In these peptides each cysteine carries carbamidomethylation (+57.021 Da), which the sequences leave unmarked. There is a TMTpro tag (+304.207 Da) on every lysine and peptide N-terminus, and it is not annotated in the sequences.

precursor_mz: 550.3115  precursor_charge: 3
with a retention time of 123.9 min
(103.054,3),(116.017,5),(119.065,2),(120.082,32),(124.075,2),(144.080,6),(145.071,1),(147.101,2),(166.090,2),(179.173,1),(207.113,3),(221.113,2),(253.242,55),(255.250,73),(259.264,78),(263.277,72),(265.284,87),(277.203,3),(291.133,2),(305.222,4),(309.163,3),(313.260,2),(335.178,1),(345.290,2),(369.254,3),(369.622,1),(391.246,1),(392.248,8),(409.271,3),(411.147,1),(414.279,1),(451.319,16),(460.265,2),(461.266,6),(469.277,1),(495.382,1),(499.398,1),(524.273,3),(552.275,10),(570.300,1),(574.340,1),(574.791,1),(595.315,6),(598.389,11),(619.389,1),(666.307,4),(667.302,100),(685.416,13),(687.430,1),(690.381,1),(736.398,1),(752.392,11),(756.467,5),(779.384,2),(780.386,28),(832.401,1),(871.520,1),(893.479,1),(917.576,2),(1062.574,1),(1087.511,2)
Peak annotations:
imm(F)	120.082
b1	392.248
y1	451.319
a2	524.273
b2	552.275
y2	598.389
b3	667.302
y3	685.416
a4	752.392
y4	756.467
b4	780.386
b5	893.479
Peptide call: SCDLLASFK
How sure: confident, 99%
Molecular formula: C61[13C]14H123N13[15N]4O21S
Calculated monoisotopic mass: 1647.9151 Da
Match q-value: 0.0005
Order taken from the database: none

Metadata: Derived from Cricetulus griseus. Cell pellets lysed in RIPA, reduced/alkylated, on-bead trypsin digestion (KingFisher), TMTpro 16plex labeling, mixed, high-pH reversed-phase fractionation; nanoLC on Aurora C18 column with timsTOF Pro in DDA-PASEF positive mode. Experimental condition: run type: fraction series; strain: CHO-K1 GS; material: cells; extract: tryptic peptides, high pH reversed-phase fraction; fraction: fraction 3. The enzyme used for digestion was trypsin. Acquisition was done on timsTOF Pro.